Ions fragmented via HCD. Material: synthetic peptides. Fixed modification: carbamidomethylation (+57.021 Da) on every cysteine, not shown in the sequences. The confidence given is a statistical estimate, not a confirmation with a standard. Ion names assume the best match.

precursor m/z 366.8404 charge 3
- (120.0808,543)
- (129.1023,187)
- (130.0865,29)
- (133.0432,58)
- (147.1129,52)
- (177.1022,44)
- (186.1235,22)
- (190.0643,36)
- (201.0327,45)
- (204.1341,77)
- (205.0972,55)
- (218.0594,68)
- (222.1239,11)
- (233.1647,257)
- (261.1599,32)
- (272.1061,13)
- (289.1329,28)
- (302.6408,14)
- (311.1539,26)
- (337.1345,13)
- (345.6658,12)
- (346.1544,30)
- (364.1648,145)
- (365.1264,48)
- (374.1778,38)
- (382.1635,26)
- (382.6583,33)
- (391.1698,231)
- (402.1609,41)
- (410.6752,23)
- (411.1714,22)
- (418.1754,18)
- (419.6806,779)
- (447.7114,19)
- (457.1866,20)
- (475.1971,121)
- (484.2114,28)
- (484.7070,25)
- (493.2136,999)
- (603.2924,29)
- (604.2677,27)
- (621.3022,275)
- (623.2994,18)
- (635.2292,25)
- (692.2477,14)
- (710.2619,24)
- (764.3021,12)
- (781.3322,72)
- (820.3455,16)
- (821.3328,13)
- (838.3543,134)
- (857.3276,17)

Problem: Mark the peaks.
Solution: y7++ at 419.6806, imm. F at 120.0808, y5+ at 621.3022, a2+ at 233.1647, y6++ at 391.1698, y1-H2O+ at 129.1023, y3+ at 364.1648, y7+ at 838.3543, y4-H2O+ at 475.1971, y2+ at 204.1341, y6+ at 781.3322, internal GC at 218.0594, imm. C(cam) at 133.0432, internal FG at 205.0972, y1+ at 147.1129, internal FGC at 365.1264, internal FG-CO at 177.1022, internal GC-CO at 190.0643, y6-NH3++ at 382.6583, b2+ at 261.1599, y3-H2O+ at 346.1544, y1-NH3+ at 130.0865, y5-H2O+ at 603.2924, internal CK at 289.1329, y8-H2O++ at 484.2114, y6-H2O++ at 382.1635, y5++ at 311.1539, y8-NH3++ at 484.7070, y7-H2O++ at 410.6752, y7-NH3++ at 411.1714, y2-H2O+ at 186.1235, internal CKE at 418.1754, y7-H2O+ at 820.3455, y5-NH3++ at 302.6408, y7-NH3+ at 821.3328, y6-NH3+ at 764.3021

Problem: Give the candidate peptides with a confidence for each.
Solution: LFGCKECGK [99%]

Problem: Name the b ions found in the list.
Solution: b2.